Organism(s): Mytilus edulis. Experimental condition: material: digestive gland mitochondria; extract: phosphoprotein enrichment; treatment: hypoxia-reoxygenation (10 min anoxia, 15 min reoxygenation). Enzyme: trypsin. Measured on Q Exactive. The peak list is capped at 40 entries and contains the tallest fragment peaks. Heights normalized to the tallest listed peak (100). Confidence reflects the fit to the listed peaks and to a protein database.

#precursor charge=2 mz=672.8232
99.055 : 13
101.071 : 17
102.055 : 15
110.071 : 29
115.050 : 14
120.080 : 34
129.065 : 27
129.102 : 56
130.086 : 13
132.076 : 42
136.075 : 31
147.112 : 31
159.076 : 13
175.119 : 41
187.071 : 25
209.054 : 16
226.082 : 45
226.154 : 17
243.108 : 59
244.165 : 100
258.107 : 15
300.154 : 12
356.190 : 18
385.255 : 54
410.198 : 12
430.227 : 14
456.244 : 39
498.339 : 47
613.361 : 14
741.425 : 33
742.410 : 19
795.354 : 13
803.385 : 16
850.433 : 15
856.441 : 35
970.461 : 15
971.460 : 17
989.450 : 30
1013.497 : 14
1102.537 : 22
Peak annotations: 101.071 imm. Q | 102.055 imm. E | 120.080 imm. F | 129.102 y1-H2O | 130.086 y1-NH3 | 147.112 y1 | 226.082 b2-NH3 | 226.154 y2-H2O | 243.108 b2 | 244.165 y2 | 258.107 internal-GEA | 300.154 internal-LGE | 356.190 b3 | 456.244 y4 | 803.385 y7 | 989.450 y9 | 1102.537 y10
Suggested sequence: NQLGEAFEPDPK
How sure: high, 99%
Mods: none
Cleavages seen: 6 of 11
Source protein: Teneurin-a (MEDL_68533, A0A8S3VRM1)
Location: 985-996
Neutral mass: 1343.632 Da
Residues whose order the peaks leave open: N1-Q2, G4-E5, A6-E8, P9-D10